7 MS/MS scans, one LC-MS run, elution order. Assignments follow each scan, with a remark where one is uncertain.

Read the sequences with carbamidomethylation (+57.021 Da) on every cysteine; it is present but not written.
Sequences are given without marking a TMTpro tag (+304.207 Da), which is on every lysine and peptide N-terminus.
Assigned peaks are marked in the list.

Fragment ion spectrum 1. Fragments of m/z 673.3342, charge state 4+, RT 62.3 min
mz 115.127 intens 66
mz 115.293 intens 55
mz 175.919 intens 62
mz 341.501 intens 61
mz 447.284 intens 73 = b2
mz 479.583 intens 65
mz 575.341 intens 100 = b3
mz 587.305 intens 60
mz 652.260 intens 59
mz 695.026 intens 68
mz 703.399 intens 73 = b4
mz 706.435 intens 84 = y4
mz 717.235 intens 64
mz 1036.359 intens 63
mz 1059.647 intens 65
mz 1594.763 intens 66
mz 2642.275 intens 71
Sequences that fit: {"AAQQAASSSGQGQQAQT(ph)PTGK": "very weak, 20%", "AAQQAAS(ph)SSGQGQQAQTPTGK": "very weak, 20%", "AAQQAASS(ph)SGQGQQAQTPTGK": "very weak, 10%", "AAQQAASSS(ph)GQGQQAQTPTGK": "very weak, 10%"}
These differ only in where the modification sits.

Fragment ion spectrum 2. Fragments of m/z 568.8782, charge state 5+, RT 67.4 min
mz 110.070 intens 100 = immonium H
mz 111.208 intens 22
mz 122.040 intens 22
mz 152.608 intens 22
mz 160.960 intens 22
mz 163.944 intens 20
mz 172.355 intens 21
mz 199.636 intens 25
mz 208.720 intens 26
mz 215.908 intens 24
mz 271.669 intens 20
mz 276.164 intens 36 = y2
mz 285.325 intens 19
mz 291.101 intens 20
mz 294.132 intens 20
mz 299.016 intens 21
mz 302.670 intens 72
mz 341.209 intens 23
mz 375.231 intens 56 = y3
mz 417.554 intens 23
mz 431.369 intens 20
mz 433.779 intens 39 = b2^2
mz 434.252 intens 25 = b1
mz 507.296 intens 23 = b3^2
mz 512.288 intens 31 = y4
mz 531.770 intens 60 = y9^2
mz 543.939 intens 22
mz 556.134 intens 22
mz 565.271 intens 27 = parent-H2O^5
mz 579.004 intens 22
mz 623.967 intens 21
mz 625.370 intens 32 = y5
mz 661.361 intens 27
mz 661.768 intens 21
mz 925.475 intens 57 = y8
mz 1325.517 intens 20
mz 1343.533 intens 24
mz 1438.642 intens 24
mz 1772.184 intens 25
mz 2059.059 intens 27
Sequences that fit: {"EKM(ox)STDS(ph)PPTHGQDIHVTR": "moderate, 65%", "EKM(ox)S(ph)TDSPPTHGQDIHVTR": "very weak, 20%", "EKM(ox)ST(ph)DSPPTHGQDIHVTR": "very weak, 10%"}
These differ only in where the modification sits.

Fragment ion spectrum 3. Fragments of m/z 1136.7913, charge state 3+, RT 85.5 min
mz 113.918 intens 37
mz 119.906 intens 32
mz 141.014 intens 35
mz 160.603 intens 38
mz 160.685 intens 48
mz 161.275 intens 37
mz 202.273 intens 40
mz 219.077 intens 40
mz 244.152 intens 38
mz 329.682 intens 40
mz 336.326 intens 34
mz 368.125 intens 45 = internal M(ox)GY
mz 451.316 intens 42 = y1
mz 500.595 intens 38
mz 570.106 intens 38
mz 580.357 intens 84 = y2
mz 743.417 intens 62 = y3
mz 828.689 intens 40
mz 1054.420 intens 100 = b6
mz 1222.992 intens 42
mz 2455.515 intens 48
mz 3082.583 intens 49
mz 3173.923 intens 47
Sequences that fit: {"DTCEEDCPGSTM(ox)GYM(ox)AQS(ph)TQYEK": "very weak, 20%", "DTCEEDCPGSTM(ox)GYM(ox)AQST(ph)QYEK": "very weak, 15%", "DTCEEDCPGSTM(ox)GY(ph)M(ox)AQSTQYEK": "very weak, 15%", "DTCEEDCPGS(ph)TM(ox)GYM(ox)AQSTQYEK": "very weak, 5%"}
These differ only in where the modification sits.

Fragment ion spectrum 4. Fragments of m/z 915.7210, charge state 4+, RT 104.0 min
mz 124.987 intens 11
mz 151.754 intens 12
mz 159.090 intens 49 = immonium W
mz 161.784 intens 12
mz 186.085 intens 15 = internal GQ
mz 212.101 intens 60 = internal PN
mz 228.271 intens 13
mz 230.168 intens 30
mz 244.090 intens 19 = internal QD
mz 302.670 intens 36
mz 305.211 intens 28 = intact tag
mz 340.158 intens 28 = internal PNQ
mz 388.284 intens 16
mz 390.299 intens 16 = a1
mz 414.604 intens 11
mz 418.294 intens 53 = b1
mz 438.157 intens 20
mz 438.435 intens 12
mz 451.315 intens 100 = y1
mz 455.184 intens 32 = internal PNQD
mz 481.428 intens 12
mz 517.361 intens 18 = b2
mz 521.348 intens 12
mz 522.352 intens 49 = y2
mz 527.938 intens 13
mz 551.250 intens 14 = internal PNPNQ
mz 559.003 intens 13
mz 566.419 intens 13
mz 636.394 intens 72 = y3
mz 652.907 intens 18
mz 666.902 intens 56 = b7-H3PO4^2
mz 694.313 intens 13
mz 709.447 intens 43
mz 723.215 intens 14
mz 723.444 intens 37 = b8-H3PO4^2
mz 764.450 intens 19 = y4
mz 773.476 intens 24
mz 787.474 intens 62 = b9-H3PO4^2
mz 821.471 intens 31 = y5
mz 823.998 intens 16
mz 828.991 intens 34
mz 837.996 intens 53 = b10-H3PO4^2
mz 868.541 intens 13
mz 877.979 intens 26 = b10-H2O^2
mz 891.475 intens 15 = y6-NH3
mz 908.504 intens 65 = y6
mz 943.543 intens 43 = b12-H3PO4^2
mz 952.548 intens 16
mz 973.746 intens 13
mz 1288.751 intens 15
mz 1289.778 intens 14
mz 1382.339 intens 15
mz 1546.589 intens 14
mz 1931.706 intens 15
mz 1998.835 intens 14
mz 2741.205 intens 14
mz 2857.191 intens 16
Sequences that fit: {"LVEGKS(ph)QIQTPNPNQDQWSGQNAK": "very strong, 99%"}

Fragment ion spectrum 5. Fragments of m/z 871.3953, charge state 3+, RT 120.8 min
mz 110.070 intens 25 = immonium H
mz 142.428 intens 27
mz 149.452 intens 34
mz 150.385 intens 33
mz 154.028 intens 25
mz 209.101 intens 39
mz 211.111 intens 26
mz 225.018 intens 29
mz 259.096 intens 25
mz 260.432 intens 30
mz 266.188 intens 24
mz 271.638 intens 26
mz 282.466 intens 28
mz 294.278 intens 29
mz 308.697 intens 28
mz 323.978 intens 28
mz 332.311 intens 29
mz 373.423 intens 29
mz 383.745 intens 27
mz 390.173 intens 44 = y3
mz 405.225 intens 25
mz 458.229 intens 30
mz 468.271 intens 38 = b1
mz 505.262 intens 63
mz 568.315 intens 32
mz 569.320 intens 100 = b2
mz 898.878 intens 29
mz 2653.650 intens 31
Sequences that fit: {"YTPSGQAGAAASESLFVS(ph)NHAY": "very weak, 25%", "YTPSGQAGAAASESLFVSNHAY(ph)": "very weak, 15%", "YTPSGQAGAAASES(ph)LFVSNHAY": "very weak, 10%", "YTPSGQAGAAAS(ph)ESLFVSNHAY": "very weak, 10%"}
These differ only in where the modification sits.

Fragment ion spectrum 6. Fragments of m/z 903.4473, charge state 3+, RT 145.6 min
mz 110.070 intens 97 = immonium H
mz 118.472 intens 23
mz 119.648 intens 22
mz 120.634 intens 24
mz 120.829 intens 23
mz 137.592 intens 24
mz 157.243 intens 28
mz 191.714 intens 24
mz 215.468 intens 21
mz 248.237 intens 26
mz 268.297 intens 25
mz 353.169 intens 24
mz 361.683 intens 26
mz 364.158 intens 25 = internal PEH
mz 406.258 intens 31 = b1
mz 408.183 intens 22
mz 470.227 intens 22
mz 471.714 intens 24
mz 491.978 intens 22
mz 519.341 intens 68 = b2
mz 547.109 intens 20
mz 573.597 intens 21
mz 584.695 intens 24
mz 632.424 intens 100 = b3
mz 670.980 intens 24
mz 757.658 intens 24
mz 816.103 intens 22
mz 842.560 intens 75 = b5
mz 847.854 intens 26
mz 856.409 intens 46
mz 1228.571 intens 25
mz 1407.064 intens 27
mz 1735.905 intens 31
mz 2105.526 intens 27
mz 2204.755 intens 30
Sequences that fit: {"TLLPIPEHLGSLDGT(ph)LESM(ox)ER": "very weak, 25%", "TLLPIPEHLGSLDGTLES(ph)M(ox)ER": "very weak, 20%", "TLLPIPEHLGS(ph)LDGTLESM(ox)ER": "very weak, 15%"}
These differ only in where the modification sits.

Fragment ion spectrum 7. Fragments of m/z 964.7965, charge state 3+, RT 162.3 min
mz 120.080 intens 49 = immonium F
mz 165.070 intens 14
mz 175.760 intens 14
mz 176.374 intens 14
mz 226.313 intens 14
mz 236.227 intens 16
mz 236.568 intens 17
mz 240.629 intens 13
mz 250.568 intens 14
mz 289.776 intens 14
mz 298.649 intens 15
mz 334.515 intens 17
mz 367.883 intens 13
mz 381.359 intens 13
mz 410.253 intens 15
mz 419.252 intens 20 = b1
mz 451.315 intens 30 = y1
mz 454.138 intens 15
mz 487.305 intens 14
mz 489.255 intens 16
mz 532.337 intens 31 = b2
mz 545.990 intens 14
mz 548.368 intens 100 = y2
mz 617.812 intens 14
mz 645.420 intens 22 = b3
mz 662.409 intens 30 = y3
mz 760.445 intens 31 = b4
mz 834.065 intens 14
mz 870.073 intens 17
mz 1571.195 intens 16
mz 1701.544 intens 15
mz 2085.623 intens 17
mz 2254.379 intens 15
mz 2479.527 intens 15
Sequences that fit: {"NLIDSM(ox)DQSAFAGFS(ph)FVNPK": "very weak, 35%", "NLIDS(ph)M(ox)DQSAFAGFSFVNPK": "very weak, 35%", "NLIDSM(ox)DQS(ph)AFAGFSFVNPK": "very weak, 20%"}
These differ only in where the modification sits.

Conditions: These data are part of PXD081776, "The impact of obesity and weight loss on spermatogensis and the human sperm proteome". The sample was obtained from Homo sapiens. Proteins were digested with trypsin. Mass spectrometer Q Exactive, fragmentation HCD.